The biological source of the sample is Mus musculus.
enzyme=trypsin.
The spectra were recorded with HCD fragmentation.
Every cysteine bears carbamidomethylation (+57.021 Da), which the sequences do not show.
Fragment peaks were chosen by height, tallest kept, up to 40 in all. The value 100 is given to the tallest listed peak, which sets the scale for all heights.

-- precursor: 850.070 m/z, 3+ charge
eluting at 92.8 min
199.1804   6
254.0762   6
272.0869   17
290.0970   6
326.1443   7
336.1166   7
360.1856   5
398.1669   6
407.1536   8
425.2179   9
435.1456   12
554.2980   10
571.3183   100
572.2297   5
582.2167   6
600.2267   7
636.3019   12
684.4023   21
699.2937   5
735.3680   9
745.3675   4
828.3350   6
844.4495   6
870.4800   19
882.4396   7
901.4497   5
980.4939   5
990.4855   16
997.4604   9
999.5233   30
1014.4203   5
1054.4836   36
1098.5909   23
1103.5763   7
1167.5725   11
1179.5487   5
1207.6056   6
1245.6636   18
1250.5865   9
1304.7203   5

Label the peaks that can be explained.
a(2) 199.18
int GYD 336.12
int GYDA 407.15
y(5) 636.30
y(6) 735.37
b(7) 745.37
b(8) 844.45
y(7) 882.44
b(9) 901.45
y(9)-64 990.49
y(8) 997.46
y(9) 1054.48
y(10)-64 1103.58
y(10) 1167.57
b(11) 1179.55
b(12) 1250.59

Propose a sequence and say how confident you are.
ILQSSSEVGYDAMLGDFVNM[Oxidation]VEK
ID confidence: 99%

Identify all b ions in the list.
b7, b8, b9, b11 and b12.

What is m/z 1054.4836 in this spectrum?
Ion: y(9). m/z: 1054.4836. Corresponds to the last 9 residues (GDFVNMVEK), charge 1+.

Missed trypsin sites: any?
No site was missed.